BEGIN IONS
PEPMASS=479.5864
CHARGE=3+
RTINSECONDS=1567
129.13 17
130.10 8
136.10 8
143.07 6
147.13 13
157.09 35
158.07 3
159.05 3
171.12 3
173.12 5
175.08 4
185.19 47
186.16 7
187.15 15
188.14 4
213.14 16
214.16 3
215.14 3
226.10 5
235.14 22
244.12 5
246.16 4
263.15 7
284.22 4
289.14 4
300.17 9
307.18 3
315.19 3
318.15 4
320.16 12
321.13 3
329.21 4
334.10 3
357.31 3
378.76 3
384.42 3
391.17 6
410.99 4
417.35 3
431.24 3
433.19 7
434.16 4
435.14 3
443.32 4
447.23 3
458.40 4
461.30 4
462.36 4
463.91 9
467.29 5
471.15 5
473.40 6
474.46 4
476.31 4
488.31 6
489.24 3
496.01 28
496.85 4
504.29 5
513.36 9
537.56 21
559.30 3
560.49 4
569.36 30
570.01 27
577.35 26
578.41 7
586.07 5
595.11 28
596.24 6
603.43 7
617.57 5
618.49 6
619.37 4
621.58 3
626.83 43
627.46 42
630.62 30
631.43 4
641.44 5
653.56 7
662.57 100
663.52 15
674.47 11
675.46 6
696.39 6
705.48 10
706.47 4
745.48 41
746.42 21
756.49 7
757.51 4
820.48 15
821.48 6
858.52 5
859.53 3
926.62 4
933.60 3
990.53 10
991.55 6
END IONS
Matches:
- LADFGLDKPSM(ox)VK 0.99
Modified residues: oxidation on M11
Calculated monoisotopic mass: 1435.7381 Da
Cleavages seen: 10 of 12
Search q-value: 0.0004
From protein: DUF4340 domain-containing protein (Ccel_0298, B8I5A5)
Measured neutral mass: 1435.737 Da
Order not fixed by the main ion series: P9-M11
Peaks accounted for: y1 147.13, y2 246.16, y5 577.35, y6 705.48, y7 820.48, y8 933.60, y8++ 467.29, y9 990.53, y9++ 496.01, y10++ 569.36, y11++ 626.83, y12++ 662.57, b2 185.19, b3 300.17, b4 447.23, b5 504.29, y1-H2O 129.13, y5-H2O 559.30, a2 157.09, y5 M+1 578.41, y6 M+1 706.47, y7 M+1 821.48, y9 M+1 991.55

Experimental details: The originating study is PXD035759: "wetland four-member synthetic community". Proteolysis: trypsin. The mass spectrometer used was LTQ Orbitrap Elite, with HCD as the fragmentation method. The fragment scans are low resolution (about ±0.5 m/z).